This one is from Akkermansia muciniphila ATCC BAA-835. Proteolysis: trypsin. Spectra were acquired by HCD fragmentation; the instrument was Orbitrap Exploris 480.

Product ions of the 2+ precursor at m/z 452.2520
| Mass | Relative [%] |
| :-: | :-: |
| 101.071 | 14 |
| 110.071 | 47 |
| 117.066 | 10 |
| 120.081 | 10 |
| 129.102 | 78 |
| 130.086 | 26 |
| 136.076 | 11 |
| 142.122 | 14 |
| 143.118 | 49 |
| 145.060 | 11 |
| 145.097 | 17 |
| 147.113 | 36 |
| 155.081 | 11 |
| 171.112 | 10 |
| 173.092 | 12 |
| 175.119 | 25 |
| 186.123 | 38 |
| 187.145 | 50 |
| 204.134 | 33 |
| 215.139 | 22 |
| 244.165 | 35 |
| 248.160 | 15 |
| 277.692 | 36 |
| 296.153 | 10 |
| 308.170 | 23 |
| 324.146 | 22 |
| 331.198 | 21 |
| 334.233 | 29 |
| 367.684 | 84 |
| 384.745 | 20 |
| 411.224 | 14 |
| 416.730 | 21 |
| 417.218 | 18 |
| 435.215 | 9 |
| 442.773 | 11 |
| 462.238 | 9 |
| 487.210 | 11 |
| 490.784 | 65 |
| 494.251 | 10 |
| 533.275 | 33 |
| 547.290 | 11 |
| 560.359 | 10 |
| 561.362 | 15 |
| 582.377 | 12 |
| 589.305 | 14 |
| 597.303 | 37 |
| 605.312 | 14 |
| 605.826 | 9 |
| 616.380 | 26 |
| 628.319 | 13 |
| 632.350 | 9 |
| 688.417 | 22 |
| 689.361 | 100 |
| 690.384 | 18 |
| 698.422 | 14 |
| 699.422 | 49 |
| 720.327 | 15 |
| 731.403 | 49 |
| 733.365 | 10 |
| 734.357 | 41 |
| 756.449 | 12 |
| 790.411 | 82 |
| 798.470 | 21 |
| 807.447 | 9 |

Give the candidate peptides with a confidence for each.
  ITGVAMSPK	0.99

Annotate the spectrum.
mz,ion
147.113,y1 +K
244.165,y2 +P
331.198,y3 +S
462.238,y4 +M
533.275,y5 +A
632.350,y6 +V
689.361,y7 +G
790.411,y8 +T
215.139,b2 +IT
129.102,y1-H2O
130.086,y1-NH3
187.145,a2
Probable second peptide in the scan: AVHWYTK (2+), giving b2 171.112, y2 248.160, b3 308.170, y3 411.224, b4 494.251, y4 597.303, y5 734.357